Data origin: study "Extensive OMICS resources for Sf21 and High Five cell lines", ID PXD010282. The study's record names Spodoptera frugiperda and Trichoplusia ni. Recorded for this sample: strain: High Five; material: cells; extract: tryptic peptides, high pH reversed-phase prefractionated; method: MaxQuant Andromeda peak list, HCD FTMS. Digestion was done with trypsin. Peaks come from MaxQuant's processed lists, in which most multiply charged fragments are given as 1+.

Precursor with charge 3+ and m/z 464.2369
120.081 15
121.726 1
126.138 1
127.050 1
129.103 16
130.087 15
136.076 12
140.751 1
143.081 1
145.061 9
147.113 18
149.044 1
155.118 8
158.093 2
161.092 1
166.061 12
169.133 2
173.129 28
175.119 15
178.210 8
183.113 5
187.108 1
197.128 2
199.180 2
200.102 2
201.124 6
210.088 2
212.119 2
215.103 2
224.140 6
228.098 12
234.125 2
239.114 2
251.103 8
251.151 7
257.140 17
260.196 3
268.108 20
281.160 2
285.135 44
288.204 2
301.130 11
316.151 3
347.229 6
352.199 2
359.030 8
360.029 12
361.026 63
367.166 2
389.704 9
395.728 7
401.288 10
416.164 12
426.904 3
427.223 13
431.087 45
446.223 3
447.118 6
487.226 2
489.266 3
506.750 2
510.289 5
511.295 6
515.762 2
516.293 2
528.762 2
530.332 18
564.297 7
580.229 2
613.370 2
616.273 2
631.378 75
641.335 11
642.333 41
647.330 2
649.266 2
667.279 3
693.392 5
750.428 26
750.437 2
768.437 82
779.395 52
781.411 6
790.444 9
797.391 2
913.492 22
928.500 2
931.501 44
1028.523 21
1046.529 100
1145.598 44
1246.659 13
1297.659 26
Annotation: y(1) +R at 175.119, y(2) +I at 288.204, y(3) +L at 401.288, y(4) +E at 530.332, y(5) +T at 631.378, y(6) +H at 768.437, y(7) +Y at 931.501, y(8) +D at 1046.529, y(9) +V at 1145.598, b(2) +GS at 145.061, y(1)-NH3 at 158.093, y(5)-H2O at 613.370, y(6)-H2O at 750.428, y(7)-H2O at 913.492, y(8)-H2O at 1028.523, y(9)-H2O^2 at 564.297, b(2)-H2O at 127.050, b(3)-H2O at 228.098, internal TV-CO at 173.129, internal TV-H2O at 183.113, internal VD-CO at 187.108, internal TV at 201.124, internal VD at 215.103, internal HT at 239.114, internal YH at 301.130, internal TVD at 316.151, Y immonium at 136.076
Proposed peptide: GSTVDYHTELIR
Match confidence: almost certain
Elemental formula: C60H95N17O21
Calculated monoisotopic mass: 1389.6888 Da
Error: +0.0 ppm
Backbone bonds with an ion: 10 of 11
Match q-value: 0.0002
Precursor neutral mass: 1389.689 Da